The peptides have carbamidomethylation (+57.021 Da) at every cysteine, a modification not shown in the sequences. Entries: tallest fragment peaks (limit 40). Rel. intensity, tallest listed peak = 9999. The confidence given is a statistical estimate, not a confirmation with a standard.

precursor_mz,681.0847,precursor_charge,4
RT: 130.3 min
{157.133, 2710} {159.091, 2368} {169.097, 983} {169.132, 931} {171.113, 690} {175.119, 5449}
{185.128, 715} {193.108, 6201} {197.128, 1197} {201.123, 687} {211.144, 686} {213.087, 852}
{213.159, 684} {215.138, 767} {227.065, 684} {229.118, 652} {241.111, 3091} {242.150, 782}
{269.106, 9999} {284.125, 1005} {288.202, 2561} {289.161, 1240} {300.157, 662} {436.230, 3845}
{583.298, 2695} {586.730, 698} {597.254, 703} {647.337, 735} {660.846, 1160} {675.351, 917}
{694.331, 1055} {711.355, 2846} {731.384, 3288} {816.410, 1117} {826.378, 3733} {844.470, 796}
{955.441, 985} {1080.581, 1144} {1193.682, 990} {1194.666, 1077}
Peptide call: HMPDAMILRPSVIFGTEDQFFNR
ID confidence: 90%
Modified residues: none
Monoisotopic mass: 2720.3203 Da
Cleavages seen: 8 of 22
Protein match: NADH ubiquinone oxidoreductase, putative (SPO3772, Q5LLZ2)
Residues: 142-164
Protein's organism: Ruegeria pomeroyi
Order not shown by the fragments: H1-M2, P3-I13, F14-E17
Fragment ions: y1+ = 175.119, y2+ = 289.161, y3+ = 436.230, y4+ = 583.298, y5+ = 711.355, y6+ = 826.378, b2+ = 269.106, b13++ = 731.384, y5-NH3+ = 694.331, a2+ = 241.111, PD internal = 213.087, VI internal = 213.159, PDA internal = 284.125

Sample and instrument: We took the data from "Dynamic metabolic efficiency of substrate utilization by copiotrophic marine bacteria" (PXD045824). The study's record names Alteromonas macleodii and Ruegeria pomeroyi DSS-3. Sample details: strain: DSS-3; material: cells; medium: acetate. Protease for the digest: trypsin. Measurements were performed with Orbitrap Fusion as the instrument.